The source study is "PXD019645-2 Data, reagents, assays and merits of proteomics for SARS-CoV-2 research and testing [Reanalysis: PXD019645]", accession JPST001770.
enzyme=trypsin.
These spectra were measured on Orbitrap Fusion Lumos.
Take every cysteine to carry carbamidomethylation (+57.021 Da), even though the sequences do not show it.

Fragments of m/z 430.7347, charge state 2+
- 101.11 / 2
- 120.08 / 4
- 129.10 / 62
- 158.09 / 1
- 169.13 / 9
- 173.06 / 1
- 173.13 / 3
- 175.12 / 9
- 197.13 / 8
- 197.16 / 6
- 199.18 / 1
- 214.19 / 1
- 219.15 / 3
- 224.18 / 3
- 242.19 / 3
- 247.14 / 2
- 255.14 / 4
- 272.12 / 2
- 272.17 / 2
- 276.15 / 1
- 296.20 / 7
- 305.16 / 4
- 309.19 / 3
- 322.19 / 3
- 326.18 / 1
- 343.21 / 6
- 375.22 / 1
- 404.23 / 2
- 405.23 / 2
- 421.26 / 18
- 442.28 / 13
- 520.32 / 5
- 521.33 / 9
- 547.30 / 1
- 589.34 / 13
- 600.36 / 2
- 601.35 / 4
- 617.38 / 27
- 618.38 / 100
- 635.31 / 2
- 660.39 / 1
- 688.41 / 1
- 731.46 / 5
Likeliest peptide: GDVFVAPR
Certainty: 0.99
Chemical formula: C39H61N11O11
Calculated mass: 859.4552 Da
Mass error: -0.4 ppm
Share of listed intensity explained: 16%
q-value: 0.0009
Interpreted peaks:
175.12,y1
272.17,y2
343.21,y3
442.28,y4
589.34,y5
688.41,y6
173.06,b2
272.12,b3
158.09,y1-NH3
255.14,y2-NH3
326.18,y3-NH3
120.08,immonium F